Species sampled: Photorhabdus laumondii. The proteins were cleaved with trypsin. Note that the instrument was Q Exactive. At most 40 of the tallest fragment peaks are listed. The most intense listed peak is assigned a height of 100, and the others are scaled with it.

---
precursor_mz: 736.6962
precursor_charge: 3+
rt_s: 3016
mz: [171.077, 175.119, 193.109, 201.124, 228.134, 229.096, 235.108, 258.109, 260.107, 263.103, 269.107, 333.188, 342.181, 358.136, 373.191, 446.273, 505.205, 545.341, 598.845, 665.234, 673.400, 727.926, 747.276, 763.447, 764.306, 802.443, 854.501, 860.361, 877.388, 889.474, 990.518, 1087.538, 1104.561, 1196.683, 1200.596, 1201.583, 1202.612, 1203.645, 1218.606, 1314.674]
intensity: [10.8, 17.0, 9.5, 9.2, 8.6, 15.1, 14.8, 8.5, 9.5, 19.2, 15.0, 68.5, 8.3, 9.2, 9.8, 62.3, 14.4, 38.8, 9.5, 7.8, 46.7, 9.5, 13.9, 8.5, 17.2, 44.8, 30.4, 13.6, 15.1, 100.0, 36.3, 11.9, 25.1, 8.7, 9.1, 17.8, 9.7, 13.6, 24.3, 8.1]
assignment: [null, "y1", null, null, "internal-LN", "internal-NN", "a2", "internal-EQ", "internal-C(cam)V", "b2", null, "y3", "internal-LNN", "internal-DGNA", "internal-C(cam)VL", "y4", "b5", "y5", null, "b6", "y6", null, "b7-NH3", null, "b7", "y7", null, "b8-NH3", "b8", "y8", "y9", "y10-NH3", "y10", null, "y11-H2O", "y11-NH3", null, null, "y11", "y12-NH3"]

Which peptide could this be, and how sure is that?
FDGNAC(cam)VLLNNTSEQVIGTR
Certainty: 0.99

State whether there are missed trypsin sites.
None were missed.

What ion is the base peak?
The peak at m/z 889.474 belongs to y8, i.e. the last 8 residues (SEQVIGTR), charge 1+.

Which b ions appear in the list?
b2, b5, b6, b7 and b8.